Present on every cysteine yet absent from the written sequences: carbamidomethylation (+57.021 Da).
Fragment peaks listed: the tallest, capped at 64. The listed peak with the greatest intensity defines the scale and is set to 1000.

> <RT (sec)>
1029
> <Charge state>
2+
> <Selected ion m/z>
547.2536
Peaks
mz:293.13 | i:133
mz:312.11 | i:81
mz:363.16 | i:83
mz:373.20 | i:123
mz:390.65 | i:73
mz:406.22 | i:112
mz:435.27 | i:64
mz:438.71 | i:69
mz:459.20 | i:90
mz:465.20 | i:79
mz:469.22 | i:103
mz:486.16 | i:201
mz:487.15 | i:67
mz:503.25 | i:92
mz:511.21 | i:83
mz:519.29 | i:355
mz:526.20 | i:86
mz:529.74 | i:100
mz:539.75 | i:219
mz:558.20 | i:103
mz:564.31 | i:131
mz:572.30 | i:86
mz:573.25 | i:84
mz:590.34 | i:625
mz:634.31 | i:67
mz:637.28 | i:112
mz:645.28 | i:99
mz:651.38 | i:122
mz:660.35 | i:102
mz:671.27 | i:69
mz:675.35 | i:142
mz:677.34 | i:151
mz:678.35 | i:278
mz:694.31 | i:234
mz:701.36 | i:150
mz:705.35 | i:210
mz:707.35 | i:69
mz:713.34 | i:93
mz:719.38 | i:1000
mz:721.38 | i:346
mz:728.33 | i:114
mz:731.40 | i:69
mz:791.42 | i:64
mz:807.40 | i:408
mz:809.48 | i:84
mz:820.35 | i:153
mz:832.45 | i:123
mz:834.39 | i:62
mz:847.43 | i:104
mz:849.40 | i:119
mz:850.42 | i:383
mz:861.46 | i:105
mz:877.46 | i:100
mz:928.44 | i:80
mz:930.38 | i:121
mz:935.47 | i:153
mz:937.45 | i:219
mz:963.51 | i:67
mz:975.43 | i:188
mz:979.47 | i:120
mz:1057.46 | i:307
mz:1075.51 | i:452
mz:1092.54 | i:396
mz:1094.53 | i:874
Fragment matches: 293.13 y_2 +HH | 406.22 y_3 +I | 519.29 y_4 +L | 590.34 y_5 +A | 719.38 y_6 +E | 850.42 y_7 +M | 701.36 y_6-H2O | 486.16 b_4-H2O | 487.15 b_4-NH3 | 671.27 b_6-NH3 | 435.27 internal ALIH
Best candidate: ENMEALIHH
Chance of being right: 99%
PTMs: none
Chemical formula: C46H72N14O15S
Calculated mass: 1092.5022 Da
Backbone bonds with an ion: 6 of 8
Protein match: NADH-quinone oxidoreductase subunit D domain-containing protein (PDIGIT_LOCUS1800, A0A9W4XQC2)
Measured neutral mass: 1092.493 Da
Specificity: one end was not made by the enzyme
Order taken from the database: E1-N2

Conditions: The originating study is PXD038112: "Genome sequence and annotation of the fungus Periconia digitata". Sampled organism(s): Periconia digitata. Conditions of this sample: strain: Y3 (CNCM I-4278); material: mycelium. The proteins underwent trypsin digestion. Source instrument: timsTOF Pro.